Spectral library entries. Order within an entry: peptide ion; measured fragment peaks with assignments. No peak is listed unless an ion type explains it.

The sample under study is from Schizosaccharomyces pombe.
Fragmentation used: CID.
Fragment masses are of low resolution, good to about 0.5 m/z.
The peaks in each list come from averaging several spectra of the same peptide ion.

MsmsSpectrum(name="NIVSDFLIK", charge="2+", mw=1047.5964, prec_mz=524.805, mz_array=[200.1, 228.2, 327.3, 635.4, 636.5, 722.5, 723.6, 821.5, 822.5, 902.4], intensity_array=[18, 13, 8, 4, 1, 24, 4, 100, 15, 2], label=["a2", "b2", "b3", "y5", "y5 iso1", "y6", "y6 iso1", "y7", "y7 iso1", "b8"])
Posterior probability: 99%

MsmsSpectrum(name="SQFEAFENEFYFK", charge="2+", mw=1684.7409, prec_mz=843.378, mz_array=[277.1, 294.3, 363.3, 457.3, 458.2, 474.2, 492.0, 545.2, 563.2, 604.3, 605.4, 692.3, 710.4, 733.4, 734.5, 735.9, 847.4, 848.6, 936.5, 958.5, 976.5, 977.5, 1065.5, 1082.2, 1105.6, 1106.5, 1123.5, 1124.5, 1177.5, 1194.5, 1195.5, 1212.4, 1229.6, 1230.5, 1323.6, 1324.6, 1375.6, 1392.5, 1393.4, 1470.6, 1471.6, 1539.5], intensity_array=[4, 8, 6, 19, 6, 6, 8, 9, 8, 28, 6, 10, 12, 14, 6, 17, 12, 6, 17, 8, 65, 23, 9, 16, 4, 5, 100, 40, 4, 66, 28, 12, 13, 8, 32, 18, 8, 12, 14, 44, 37, 9], label=["y2-NH3", "y2", "b3", "y3", "y3 iso1", "b4-H2O", "b4", "b5-H2O", "b5", "y4", "y4 iso1", "b6-H2O", "b6", "y5", "y5 iso1", "y11^2", "y6", "y6 iso1", "b8-NH3", "y7-H2O", "y7", "y7 iso1", "b9-NH3", "b9", "y8-H2O", "y8-NH3", "y8", "y8 iso1", "y9-NH3", "y9", "y9 iso1", "b10-NH3", "b10", "b10 iso1", "y10", "y10 iso1", "b11-NH3", "b11", "b11 iso1", "y11", "y11 iso1", "b12"])
Posterior probability: 99%

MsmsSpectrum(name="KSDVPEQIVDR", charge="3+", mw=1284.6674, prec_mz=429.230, mz_array=[175.1, 199.1, 251.8, 290.1, 306.7, 313.1, 315.7, 328.8, 383.9, 389.2, 390.2, 392.7, 449.3, 502.3, 630.4, 631.3, 656.4, 657.4, 784.3, 785.3], intensity_array=[7, 2, 12, 12, 15, 4, 13, 9, 12, 100, 9, 52, 36, 80, 17, 5, 24, 4, 30, 8], label=["y1", "b2-NH3", "y4^2", "y2", "y5-H2O^2", "b3-H2O", "y5^2", "b6^2", "b7-H2O^2", "y3", "y3 iso1", "b7^2", "b8^2", "y4", "y5", "y5 iso1", "b6", "b6 iso1", "b7", "b7 iso1"])
Posterior probability: 99%